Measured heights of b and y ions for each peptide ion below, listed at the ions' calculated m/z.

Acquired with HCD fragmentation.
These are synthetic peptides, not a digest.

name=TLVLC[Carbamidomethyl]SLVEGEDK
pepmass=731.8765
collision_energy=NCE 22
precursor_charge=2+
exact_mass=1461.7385
m/z, intensidad, asignación
147.113, 2, y1+
215.139, 83, b2+
262.140, 6, y2+
314.207, 78, b3+
427.292, 17, b4+
448.204, 18, y4+
518.734, 11, y9++
575.276, 14, y10++
577.246, 25, y5+
587.322, 9, b5+
624.811, 47, y11++
674.354, 4, b6+
676.315, 22, y6+
681.353, 4, y12++
787.438, 7, b7+
789.399, 10, y7+
876.431, 44, y8+
886.507, 7, b8+
1015.549, 5, b9+
1036.462, 89, y9+
1149.546, 100, y10+
1248.614, 66, y11+

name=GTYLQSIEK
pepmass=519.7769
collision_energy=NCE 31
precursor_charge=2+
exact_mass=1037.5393
m/z, intensidad, asignación
147.113, 32, y1+
159.076, 26, b2+
276.155, 36, y2+
302.669, 1, y5++
322.140, 24, b3+
389.239, 20, y3+
435.224, 6, b4+
440.742, 12, y7++
476.271, 69, y4+
491.266, 2, y8++
604.330, 84, y5+
717.414, 100, y6+
880.477, 57, y7+

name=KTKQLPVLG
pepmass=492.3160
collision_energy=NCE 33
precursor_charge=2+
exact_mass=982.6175
m/z, intensidad, asignación
189.123, 97, y2+
230.150, 11, b2+
288.192, 2, y3+
300.197, 7, b5++
348.724, 42, b6++
358.245, 7, b3+
385.245, 24, y4+
398.258, 66, b7++
454.800, 22, b8++
486.303, 9, b4+
498.329, 5, y5+
599.388, 75, b5+
696.440, 13, b6+
754.482, 5, y7+
795.509, 100, b7+
855.530, 8, y8+

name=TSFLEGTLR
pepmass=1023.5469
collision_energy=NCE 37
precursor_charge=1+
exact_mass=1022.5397
m/z, intensidad, asignación
175.119, 100, y1+
189.087, 25, b2+
288.203, 19, y2+
336.155, 62, b3+
389.251, 5, y3+
446.272, 96, y4+
449.239, 14, b4+
575.315, 10, y5+
578.282, 6, b5+
688.399, 9, y6+
835.467, 10, y7+
922.499, 9, y8+

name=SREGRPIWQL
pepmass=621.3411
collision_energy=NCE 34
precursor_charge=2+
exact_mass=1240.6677
m/z, intensidad, asignación
132.102, 26, y1+
244.140, 31, b2+
260.160, 26, y2+
293.656, 15, b5++
373.183, 36, b3+
446.240, 21, y3+
491.764, 67, b8++
555.794, 77, b9++
586.306, 44, b5+
656.377, 23, y5+
869.499, 77, y7+
982.522, 18, b8+
998.542, 100, y8+

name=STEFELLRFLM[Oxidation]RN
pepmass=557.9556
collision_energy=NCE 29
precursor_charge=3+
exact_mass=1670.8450
m/z, intensidad, asignación
189.087, 25, b2+
318.130, 4, b3+
426.729, 3, y6++
483.271, 11, y7++
539.813, 17, y8++
604.334, 27, y9++
677.869, 67, y10++
742.390, 100, y11++
792.914, 9, y12++

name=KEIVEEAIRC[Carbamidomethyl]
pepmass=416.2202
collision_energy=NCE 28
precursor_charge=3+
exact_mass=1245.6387
m/z, intensidad, asignación
179.048, 13, y1+
224.620, 5, y3++
258.145, 17, b2+
260.139, 8, y4++
300.174, 2, b5++
335.150, 68, y2+
371.229, 49, b3+
448.234, 82, y3+
470.297, 60, b4+
519.271, 100, y4+
599.340, 36, b5+
648.313, 54, y5+
728.383, 20, b6+
777.356, 10, y6+
799.420, 6, b7+

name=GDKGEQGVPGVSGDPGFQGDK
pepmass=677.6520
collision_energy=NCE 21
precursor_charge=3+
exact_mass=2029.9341
m/z, intensidad, asignación
319.161, 2, y3+
374.685, 11, y7++
386.185, 4, b8++
432.198, 1, y8++
434.712, 2, b9++
447.220, 1, y4+
463.222, 2, b10++
487.215, 1, b5+
504.225, 8, y10++
512.757, 10, b11++
553.759, 1, y11++
556.273, 6, b12++
584.783, 2, b13++
615.273, 3, b6+
630.796, 100, y13++
642.297, 8, b14++
651.310, 1, y6+
672.295, 7, b7+
748.362, 22, y7+
771.363, 50, b8+
863.389, 3, y8+
920.411, 9, y9+
925.437, 4, b10+
1007.443, 16, y10+
1024.506, 5, b11+
1163.533, 2, y12+
1260.585, 8, y13+
1283.586, 2, b14+

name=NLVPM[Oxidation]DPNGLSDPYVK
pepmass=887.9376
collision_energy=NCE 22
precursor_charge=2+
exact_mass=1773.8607
m/z, intensidad, asignación
228.134, 16, b2+
327.203, 29, b3+
506.297, 6, y4+
686.318, 1, b6+
708.356, 1, y6+
724.840, 100, y13++
774.374, 16, y14++
878.462, 3, y8+
1089.557, 6, y10+
1204.584, 1, y11+
1269.578, 2, b12+
1448.673, 46, y13+

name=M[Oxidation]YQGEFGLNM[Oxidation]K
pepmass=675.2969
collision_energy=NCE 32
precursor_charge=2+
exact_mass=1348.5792
m/z, intensidad, asignación
147.113, 6, y1+
294.148, 35, y2+
311.106, 58, b2+
408.191, 54, y3+
439.165, 58, b3+
496.186, 6, b4+
521.275, 8, y4+
578.297, 54, y5+
725.365, 56, y6+
854.408, 6, y7+
911.429, 100, y8+
1039.488, 27, y9+
1202.551, 12, y10+

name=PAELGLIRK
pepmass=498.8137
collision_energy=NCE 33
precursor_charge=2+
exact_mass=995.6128
m/z, intensidad, asignación
147.113, 11, y1+
169.097, 71, b2+
298.140, 67, b3+
303.214, 7, y2+
350.247, 6, y6++
411.224, 11, b4+
414.769, 6, y7++
416.298, 10, y3+
425.761, 4, b8++
450.287, 9, y8++
529.382, 9, y4+
581.329, 3, b6+
586.404, 88, y5+
699.488, 68, y6+
828.530, 100, y7+
850.515, 2, b8+
899.567, 94, y8+

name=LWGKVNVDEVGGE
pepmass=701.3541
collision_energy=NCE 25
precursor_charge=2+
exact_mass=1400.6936
m/z, intensidad, asignación
148.060, 74, y1+
205.082, 56, y2+
262.103, 100, y3+
300.171, 71, b2+
357.192, 6, b3+
361.172, 54, y4+
399.237, 2, b7++
456.751, 7, b8++
485.287, 8, b4+
490.214, 7, y5+
521.272, 63, b9++
551.772, 1, y11++
570.806, 17, b10++
584.355, 18, b5+
599.317, 17, b11++
605.241, 21, y6+
627.828, 10, b12++
644.812, 21, y12++
698.398, 14, b6+
704.310, 5, y7+
797.467, 37, b7+
818.353, 5, y8+
912.494, 15, b8+
917.421, 3, y9+
1041.536, 61, b9+
1045.516, 3, y10+
1102.537, 79, y11+
1140.605, 61, b10+
1197.626, 16, b11+
1254.648, 7, b12+
1288.617, 6, y12+

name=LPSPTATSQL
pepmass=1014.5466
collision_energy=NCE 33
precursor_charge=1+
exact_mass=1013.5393
m/z, intensidad, asignación
211.144, 25, b2+
260.160, 15, y2+
298.176, 30, b3+
347.193, 10, y3+
448.240, 11, y4+
496.277, 25, b5+
519.277, 14, y5+
567.314, 35, b6+
620.325, 3, y6+
668.361, 19, b7+
717.378, 100, y7+
755.393, 9, b8+
804.410, 11, y8+
883.452, 23, b9+
901.463, 36, y9+